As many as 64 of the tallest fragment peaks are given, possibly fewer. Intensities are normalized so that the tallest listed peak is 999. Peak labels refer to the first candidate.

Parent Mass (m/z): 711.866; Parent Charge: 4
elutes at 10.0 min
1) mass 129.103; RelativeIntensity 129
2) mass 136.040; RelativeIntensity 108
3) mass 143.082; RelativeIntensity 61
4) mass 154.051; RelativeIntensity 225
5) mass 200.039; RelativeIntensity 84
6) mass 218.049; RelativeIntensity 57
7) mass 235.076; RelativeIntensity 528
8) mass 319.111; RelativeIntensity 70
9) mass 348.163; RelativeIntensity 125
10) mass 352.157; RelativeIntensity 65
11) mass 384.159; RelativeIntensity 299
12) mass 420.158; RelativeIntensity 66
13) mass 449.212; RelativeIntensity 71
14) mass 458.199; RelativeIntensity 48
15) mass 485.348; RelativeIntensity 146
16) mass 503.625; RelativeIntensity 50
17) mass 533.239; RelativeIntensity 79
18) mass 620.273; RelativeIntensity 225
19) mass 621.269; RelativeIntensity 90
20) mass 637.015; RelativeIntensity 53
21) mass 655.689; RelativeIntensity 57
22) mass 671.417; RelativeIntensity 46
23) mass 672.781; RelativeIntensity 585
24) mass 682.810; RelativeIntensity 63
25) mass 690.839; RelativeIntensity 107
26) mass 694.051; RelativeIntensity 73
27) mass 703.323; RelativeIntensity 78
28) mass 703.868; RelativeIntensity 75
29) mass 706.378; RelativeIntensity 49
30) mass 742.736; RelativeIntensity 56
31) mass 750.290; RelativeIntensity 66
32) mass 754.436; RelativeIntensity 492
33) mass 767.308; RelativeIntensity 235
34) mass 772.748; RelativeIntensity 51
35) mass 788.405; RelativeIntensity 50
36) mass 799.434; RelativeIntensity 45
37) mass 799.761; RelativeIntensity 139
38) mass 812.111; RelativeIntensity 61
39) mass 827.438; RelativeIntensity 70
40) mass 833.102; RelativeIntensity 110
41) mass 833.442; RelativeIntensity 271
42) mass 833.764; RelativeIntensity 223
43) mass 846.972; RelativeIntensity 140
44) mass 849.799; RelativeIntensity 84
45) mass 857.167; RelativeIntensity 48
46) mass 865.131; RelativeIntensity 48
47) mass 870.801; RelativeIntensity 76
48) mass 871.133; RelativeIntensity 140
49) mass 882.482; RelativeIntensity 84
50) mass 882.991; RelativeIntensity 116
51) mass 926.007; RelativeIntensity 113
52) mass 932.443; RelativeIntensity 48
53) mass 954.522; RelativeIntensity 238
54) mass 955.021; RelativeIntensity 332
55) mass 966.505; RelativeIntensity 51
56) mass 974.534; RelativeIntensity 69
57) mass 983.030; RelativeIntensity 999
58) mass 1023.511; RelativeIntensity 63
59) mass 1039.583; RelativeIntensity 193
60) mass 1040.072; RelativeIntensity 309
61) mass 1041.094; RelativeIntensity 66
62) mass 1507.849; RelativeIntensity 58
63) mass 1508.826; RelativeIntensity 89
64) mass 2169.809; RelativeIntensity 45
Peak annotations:
  129.10 y1-H2O
  143.08 internal AA
  235.08 b2
  319.11 internal GNM(ox)
  348.16 b3
  420.16 internal TGNM(ox)
  449.21 b4
  485.35 y4
  620.27 b6
  655.69 y20+++
  671.42 y6
  750.29 b7-NH3
  754.44 y14++
  767.31 b7
  799.43 y24+++
  833.10 y25+++
  833.44 y25+++ 13C
  846.97 y16++
  870.80 y26+++
  871.13 y26+++ 13C
  882.48 y17++
  882.99 y17++ 13C
  926.01 y18++
  954.52 y19++
  955.02 y19++ 13C
  974.53 y20-NH3++
  983.03 y20++
  1039.58 y21++
  1507.85 y14
Putative peptide: SM(ox)ITGNM(ox)IGGSAGQPPKKDEAAGEPLKK
Confidence: strong
Alternatives: nothing close
Monoisotopic mass: 2843.4157 Da
Bond coverage: 13 of 27
Order not shown by the fragments: S1-M2, G5-N6, G13-Q14, P15-A22, G23-E24, P25-K28

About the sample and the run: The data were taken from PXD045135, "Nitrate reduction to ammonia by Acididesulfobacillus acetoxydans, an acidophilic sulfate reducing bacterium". The sample analysed here came from Acididesulfobacillus acetoxydans. Experimental condition: strain: DSM 29876; material: cells; medium: anoxic basal medium with glycerol and yeast extract; time: mid-exponential phase; treatment: sulfate as electron acceptor (20 mM sulfate). The protease here was trypsin. The peptide ions were fragmented by HCD; the mass spectrometer was Orbitrap Exploris 480.